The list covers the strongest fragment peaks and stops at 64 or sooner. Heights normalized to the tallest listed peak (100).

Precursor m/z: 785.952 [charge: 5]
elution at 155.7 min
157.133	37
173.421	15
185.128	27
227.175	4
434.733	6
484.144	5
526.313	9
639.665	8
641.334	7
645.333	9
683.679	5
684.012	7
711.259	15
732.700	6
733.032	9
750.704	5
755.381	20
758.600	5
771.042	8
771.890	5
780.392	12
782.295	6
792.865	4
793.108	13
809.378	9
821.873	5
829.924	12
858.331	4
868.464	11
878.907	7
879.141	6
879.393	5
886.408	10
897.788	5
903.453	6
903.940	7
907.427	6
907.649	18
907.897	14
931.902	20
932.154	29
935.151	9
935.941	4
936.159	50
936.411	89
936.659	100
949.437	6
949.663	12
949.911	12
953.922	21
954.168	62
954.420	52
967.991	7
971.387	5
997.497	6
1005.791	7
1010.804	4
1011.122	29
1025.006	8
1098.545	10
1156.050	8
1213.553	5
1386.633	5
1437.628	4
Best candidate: LADDDDLHPYDTEDN(deam)FDQFVKDFATEINDHTIR 0.90
Cleavages seen: 16 of 32
Source protein: Cell wall-binding repeat protein (CLOSTASPAR_06705, C0DBP8)
Location: 316-348
Neutral mass: 3924.724 Da
Identified fragments: a2 at 157.133, b2 at 185.128, y7 2+ at 434.733, y4 at 526.313, y5 at 641.334, y16 3+ at 645.333, y17 3+ at 683.679, y17 3+ iso1 at 684.012, y18 3+ at 732.700, y18 3+ iso1 at 733.032, y6 at 755.381, y19 3+ at 771.042, y13-NH3 2+ at 771.890, y13 2+ at 780.392, y20 3+ at 809.378, y14 2+ at 829.924, y7 at 868.464, y15 2+ at 903.453, y8 at 997.497, y25 3+ at 1011.122, y17 2+ at 1025.006, y9 at 1098.545, y19 2+ at 1156.050, y20 2+ at 1213.553

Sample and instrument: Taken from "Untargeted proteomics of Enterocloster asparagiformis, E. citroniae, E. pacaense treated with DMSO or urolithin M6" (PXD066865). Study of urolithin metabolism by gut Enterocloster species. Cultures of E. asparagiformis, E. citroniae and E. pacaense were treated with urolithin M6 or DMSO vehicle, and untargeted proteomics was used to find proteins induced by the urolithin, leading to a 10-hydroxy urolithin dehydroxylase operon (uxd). Recorded for this sample: material: cell lysate; treatment: vehicle (DMSO); time: 4 h. Peptides were produced with trypsin as the protease. Spectrometer: Orbitrap Fusion.